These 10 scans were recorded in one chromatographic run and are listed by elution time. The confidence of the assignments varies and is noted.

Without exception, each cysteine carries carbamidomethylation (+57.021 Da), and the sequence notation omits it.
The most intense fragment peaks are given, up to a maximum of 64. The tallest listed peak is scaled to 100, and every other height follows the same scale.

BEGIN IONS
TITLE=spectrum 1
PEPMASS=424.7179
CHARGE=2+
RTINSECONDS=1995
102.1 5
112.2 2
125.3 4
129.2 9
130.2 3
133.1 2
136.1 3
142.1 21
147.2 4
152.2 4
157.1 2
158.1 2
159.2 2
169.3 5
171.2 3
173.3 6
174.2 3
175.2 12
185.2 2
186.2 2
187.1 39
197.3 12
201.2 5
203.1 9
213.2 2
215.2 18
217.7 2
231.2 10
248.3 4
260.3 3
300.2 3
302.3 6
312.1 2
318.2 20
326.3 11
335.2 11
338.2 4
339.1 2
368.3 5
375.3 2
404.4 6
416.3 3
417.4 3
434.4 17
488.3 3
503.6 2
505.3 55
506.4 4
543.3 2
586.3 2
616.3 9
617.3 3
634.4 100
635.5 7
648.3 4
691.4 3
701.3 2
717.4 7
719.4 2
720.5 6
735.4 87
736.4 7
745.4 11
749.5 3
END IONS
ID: ITEAVCR
Certainty: very strong
Bond coverage: 6 of 6
Observed mass: 847.421 Da
Identified fragments:
157.1 → y1-H2O
158.1 → y1-NH3
175.2 → y1
187.1 → a2
197.3 → b2-H2O
215.2 → b2
326.3 → b3-H2O
335.2 → y2
434.4 → y3
488.3 → y4-NH3
505.3 → y4
506.4 → y4 isotope
616.3 → y5-H2O
634.4 → y5
635.5 → y5 isotope
717.4 → y6-H2O
735.4 → y6
736.4 → y6 isotope

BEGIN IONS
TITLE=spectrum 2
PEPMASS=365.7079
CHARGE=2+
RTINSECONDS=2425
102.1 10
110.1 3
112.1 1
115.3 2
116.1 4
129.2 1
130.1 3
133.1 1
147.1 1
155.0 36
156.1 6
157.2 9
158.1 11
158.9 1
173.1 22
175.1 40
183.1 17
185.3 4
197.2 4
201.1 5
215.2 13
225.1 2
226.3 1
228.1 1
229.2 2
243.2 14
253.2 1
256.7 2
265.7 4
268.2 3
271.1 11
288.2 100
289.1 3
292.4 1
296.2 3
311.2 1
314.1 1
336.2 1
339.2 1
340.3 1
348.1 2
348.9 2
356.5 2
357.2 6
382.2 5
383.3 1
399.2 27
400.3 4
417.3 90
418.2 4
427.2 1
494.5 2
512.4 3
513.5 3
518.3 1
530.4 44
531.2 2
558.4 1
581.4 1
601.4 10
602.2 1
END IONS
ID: EALAAQK
Certainty: weak
Observed mass: 729.401 Da
Identified fragments:
102.1 → a1
130.1 → y1-NH3
173.1 → a2
183.1 → b2-H2O
201.1 → b2
265.7 → y5++
296.2 → b3-H2O
399.2 → y4-H2O
417.3 → y4
418.2 → y4 isotope
530.4 → y5
531.2 → y5 isotope
601.4 → y6
602.2 → y6 isotope

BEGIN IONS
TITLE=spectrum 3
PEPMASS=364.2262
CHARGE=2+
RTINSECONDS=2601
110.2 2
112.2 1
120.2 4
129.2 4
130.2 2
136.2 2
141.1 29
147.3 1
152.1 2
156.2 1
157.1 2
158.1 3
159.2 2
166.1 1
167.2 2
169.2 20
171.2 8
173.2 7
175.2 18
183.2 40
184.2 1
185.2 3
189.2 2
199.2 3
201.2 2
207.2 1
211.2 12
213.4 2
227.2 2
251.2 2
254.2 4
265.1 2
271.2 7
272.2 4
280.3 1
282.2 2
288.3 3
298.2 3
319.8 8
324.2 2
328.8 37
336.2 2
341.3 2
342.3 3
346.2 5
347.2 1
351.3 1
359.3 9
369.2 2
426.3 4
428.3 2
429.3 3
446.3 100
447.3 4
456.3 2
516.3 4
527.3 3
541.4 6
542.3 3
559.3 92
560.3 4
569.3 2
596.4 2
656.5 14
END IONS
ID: APLSALR
Certainty: strong
Bond coverage: 6 of 6
Observed mass: 726.438 Da
Identified fragments:
141.1 → a2
157.1 → y1-H2O
158.1 → y1-NH3
169.2 → b2
175.2 → y1
254.2 → a3
288.3 → y2
328.8 → y6++
342.3 → y3-NH3
359.3 → y3
429.3 → y4-NH3
446.3 → y4
447.3 → y4 isotope
541.4 → y5-H2O
559.3 → y5
560.3 → y5 isotope
656.5 → y6

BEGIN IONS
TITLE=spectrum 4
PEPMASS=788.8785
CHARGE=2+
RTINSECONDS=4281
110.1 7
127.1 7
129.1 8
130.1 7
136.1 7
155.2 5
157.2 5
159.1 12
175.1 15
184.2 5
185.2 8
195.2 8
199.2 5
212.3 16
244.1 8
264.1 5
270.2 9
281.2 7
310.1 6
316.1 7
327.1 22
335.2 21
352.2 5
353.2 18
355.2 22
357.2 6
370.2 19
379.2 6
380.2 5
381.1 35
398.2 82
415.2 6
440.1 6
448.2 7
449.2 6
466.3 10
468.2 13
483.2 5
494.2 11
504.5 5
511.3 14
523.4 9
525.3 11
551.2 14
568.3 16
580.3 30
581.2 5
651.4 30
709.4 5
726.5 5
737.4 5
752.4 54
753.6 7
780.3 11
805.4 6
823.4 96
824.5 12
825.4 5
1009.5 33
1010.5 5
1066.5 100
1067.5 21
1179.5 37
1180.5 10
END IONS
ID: unknown
Observed mass: 1575.742 Da

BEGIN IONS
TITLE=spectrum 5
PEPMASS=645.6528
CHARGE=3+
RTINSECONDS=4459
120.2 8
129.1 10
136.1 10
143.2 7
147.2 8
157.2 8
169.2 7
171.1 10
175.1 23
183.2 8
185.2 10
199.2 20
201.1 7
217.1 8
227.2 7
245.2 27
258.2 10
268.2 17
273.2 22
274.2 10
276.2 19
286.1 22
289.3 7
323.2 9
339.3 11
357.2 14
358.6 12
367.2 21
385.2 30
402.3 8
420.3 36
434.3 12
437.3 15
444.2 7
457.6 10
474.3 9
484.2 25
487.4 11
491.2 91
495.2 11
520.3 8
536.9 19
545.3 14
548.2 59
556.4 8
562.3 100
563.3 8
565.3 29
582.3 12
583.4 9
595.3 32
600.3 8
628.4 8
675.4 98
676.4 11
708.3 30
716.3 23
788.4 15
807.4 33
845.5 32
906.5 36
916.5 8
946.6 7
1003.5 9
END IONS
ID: not identified
Observed mass: 1933.937 Da

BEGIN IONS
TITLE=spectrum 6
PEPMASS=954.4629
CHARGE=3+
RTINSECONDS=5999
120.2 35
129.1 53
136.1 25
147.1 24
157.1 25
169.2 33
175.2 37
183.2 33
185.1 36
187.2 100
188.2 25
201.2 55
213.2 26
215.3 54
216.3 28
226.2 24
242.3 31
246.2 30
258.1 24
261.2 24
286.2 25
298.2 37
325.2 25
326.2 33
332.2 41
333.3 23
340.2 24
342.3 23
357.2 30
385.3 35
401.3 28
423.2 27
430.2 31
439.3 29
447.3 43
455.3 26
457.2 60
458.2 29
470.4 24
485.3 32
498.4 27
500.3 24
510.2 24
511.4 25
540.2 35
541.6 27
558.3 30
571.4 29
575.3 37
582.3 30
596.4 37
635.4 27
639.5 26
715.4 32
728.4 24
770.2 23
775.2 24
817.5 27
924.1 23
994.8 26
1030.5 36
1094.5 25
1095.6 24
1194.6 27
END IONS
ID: no confident match
Observed mass: 2860.367 Da

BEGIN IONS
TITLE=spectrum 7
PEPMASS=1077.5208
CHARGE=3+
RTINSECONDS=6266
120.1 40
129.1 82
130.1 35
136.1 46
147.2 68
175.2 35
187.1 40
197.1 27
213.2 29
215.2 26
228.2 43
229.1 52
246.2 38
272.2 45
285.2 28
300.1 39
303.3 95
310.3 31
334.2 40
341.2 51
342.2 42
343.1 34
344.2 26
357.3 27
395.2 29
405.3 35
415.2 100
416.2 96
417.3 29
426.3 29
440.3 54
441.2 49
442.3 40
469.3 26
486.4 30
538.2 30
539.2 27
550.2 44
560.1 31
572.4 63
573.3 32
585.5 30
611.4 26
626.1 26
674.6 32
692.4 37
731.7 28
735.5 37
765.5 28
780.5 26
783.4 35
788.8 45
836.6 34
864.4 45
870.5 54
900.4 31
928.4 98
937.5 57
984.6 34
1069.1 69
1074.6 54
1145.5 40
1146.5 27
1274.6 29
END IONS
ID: RFHNASPYHVTLNYAFDRVIDGCANHR
Certainty: weak
Alternative assignments: GESSLFSRDQVDYM[Oxidation]DVSTQQVVSVGASLIP (very weak)
More than one peptide fits the precursor and some of the fragments.
Observed mass: 3229.541 Da
Identified fragments (top candidate):
120.1 → imm F
129.1 → a1
136.1 → imm Y
175.2 → y1
357.3 → b6++
426.3 → y3
626.1 → b5
1145.5 → b19++

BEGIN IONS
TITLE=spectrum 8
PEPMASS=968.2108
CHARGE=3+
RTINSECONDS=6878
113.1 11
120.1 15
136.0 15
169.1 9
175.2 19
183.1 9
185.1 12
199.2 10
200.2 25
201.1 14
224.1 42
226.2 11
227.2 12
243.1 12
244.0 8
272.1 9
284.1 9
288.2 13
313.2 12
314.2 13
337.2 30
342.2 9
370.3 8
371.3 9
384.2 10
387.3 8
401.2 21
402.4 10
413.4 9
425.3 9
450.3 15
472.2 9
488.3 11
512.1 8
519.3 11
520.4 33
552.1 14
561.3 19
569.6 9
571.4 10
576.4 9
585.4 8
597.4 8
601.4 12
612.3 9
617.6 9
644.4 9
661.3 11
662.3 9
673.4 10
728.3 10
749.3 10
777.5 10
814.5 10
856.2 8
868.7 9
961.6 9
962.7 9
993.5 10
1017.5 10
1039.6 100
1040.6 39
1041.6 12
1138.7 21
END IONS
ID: no confident match
Observed mass: 2901.611 Da

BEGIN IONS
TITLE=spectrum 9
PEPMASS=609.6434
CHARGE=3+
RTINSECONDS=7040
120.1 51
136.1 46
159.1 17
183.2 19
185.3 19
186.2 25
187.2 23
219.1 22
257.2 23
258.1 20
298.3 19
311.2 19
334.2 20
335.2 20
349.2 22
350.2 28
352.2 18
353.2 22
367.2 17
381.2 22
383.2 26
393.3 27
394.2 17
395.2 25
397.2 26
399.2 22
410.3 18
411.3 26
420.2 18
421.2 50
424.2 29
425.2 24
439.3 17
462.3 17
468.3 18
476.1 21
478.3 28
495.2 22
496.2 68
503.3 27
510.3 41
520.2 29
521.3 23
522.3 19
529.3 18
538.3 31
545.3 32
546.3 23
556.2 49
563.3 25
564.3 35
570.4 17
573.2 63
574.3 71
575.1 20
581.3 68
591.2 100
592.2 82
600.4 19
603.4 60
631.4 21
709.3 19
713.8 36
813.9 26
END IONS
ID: unknown
Observed mass: 1825.908 Da

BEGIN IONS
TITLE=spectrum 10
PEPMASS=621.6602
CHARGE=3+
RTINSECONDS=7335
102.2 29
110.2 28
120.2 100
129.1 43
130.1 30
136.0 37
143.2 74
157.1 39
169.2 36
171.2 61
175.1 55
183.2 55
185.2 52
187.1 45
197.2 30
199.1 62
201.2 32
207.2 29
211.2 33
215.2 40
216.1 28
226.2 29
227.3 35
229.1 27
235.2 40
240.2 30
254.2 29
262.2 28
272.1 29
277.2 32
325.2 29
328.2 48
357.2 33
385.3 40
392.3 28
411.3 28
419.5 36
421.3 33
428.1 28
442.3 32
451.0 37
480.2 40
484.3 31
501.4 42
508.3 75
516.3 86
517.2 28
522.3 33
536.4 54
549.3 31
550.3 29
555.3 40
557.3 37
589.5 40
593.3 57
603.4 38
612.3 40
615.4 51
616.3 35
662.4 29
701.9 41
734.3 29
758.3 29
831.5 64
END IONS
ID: unidentified
Observed mass: 1861.959 Da

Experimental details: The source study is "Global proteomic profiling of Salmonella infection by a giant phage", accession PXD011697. Experimental condition: organism: Salmonella enterica serovar Typhimurium; material: cells; medium: M9CA medium with glucose. Digestion: trypsin. Measurements were performed with Orbitrap Fusion Lumos as the instrument. Fragment m/z values are accurate only to about 0.5.